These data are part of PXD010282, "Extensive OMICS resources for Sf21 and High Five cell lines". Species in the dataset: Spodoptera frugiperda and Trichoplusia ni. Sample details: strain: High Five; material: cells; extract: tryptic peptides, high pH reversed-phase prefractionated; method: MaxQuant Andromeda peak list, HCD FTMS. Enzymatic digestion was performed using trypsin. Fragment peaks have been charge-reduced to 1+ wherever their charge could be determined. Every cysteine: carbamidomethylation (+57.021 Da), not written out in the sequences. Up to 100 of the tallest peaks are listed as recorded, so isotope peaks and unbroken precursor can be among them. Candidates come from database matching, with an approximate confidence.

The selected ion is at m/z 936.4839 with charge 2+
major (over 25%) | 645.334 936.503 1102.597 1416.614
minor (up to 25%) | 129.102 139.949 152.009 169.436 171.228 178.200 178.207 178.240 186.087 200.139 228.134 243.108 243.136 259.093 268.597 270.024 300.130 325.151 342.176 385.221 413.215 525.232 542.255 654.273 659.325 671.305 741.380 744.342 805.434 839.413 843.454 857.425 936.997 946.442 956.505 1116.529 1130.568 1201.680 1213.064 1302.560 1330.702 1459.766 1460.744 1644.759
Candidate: ANNLEEVPTVTSEELVK
Reliability: 90%
Mods: none
Chemical formula: C80H134N20O31
Theoretical neutral mass: 1870.9524 Da
Backbone bonds with an ion: 7 of 16
Protein: HSPB1-associated protein 1 homolog (LOC113498923, A0A7E5W301)
Location: 339-355
Organism: Trichoplusia ni
Peak identities:
1102.597: y10
228.134: int(NL)
300.130: b3
1459.766: y13
186.087: b2
1330.702: y12
1201.680: y11
342.176: int(NNL)
200.139: int(NL-CO)
413.215: b4
671.305: b6
259.093: int(EE)
129.102: y1-H2O
385.221: a4
805.434: y7
654.273: b6-NH3
525.232: b5-NH3
243.136: int(LE)
542.255: b5